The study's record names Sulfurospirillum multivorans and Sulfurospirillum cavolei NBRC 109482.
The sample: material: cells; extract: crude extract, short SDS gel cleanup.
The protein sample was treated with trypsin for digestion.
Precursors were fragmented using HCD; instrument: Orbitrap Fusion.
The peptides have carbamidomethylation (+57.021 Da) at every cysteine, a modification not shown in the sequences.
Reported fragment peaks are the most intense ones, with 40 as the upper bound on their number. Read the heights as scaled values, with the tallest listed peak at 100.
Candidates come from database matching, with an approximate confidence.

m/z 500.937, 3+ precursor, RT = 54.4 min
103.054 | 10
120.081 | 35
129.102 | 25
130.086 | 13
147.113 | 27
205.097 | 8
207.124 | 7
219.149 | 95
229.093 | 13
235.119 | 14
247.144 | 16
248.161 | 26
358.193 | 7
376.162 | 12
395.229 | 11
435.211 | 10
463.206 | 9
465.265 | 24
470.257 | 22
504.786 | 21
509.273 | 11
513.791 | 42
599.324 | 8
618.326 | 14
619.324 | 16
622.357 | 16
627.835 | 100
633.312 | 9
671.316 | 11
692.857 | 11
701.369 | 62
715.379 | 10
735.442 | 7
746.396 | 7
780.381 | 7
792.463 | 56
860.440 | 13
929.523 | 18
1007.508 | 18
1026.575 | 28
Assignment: VFGGNPHGILNFTK (confidence 99%)
Monoisotopic mass: 1499.7885 Da; From protein: Ribonucleoside-diphosphate reductase subunit beta (nrdB, A0AA86AIW3); Residues: 20-33; Measured neutral mass: 1499.789 Da
What each peak is: 120.081 F immonium, 129.102 y1-H2O, 130.086 y1-NH3, 147.113 y1, 205.097 int(FG), 207.124 int(PH-CO), 219.149 a2, 229.093 int(GGN), 235.119 int(PH), 247.144 b2, 248.161 y2, 376.162 int(FGGN), 395.229 y3, 465.265 y8++, 504.786 y9-H2O++, 509.273 y4, 513.791 y9++, 599.324 y11++, 618.326 b12-H2O++, 619.324 y12-NH3++, 622.357 y5, 627.835 y12++, 692.857 y13-NH3++, 701.369 y13++, 735.442 y6, 792.463 y7, 929.523 y8, 1026.575 y9